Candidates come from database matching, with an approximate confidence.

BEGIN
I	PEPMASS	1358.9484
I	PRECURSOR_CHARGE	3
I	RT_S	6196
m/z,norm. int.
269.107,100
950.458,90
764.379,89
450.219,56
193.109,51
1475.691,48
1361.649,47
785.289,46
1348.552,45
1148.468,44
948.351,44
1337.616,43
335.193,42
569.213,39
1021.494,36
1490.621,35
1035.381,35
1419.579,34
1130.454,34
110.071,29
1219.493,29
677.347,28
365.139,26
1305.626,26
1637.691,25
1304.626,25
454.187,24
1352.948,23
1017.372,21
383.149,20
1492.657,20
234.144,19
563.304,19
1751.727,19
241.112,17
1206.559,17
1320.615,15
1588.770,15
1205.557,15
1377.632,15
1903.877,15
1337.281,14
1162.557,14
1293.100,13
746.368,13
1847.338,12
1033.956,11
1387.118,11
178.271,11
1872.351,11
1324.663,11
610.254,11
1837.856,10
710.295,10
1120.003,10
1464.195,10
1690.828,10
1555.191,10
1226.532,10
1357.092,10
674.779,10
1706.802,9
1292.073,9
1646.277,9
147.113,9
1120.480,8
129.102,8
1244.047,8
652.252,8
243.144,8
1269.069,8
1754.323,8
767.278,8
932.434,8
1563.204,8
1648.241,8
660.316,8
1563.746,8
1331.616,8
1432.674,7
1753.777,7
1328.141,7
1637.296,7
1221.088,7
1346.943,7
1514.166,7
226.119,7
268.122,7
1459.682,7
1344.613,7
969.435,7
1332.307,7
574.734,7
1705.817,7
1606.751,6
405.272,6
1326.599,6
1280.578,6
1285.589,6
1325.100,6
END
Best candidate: HMNADTDYSIAEAAFNKGETAM[Oxidation]TINGPWAWSNIDTSK via the M+1 peak
ID confidence: fairly high, 85%
Modified residues: oxidation on M22 | Matched intensity: 73% | Bonds covered: 27 of 36 | Source protein: Maltose/maltodextrin-binding periplasmic protein (malE, P0AEX9) | Precursor neutral mass: 4073.823 Da (M+1 peak) | Residues the ladder does not order: H1-M2, T6-D7, K17-T23, P27-W28
Identified fragments:
110.071: immonium H
129.102: y1-H2O
147.113: y1
234.144: y2
241.112: a2
243.144: int. NK
269.107: b2
335.193: y3
365.139: b3-H2O
383.149: b3
450.219: y4
454.187: b4
563.304: y5
569.213: b5
574.734: b10++
610.254: b11++
652.252: b6-H2O
660.316: y6-NH3
674.779: b12++
677.347: y6
710.295: b13++
746.368: y7-H2O
764.379: y7
767.278: b7-H2O
785.289: b7
948.351: b8
950.458: y8
1017.372: b9-H2O
1021.494: y9
1035.381: b9
1120.480: a10
1130.454: b10-H2O
1148.468: b10
1219.493: b11
1304.626: y11
1305.626: y11 13C
1337.281: parent-CH4SO+++
1337.616: parent-CH4SO+++ 13C
1344.613: y12-NH3
1348.552: b12
1352.948: parent-NH3+++
1357.092: b25++
1361.649: y12
1419.579: b13
1475.691: y13
1490.621: b14
1563.746: y29++
1588.770: y14
1637.691: b15
1751.727: b16

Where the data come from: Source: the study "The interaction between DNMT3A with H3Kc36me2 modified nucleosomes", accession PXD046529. The biological material was derived from Homo sapiens. Cross-linking mass spectrometry of recombinant DNMT3A1 (residues 1-427) bound to H3Kc36me2-modified nucleosomes, to map the interfaces between the methyltransferase and the nucleosome. All runs come from one cross-linked complex and are repeat injections or replicates, with no condition groups. Digestion of the proteins employed trypsin. The measurements were made on Orbitrap Fusion Lumos.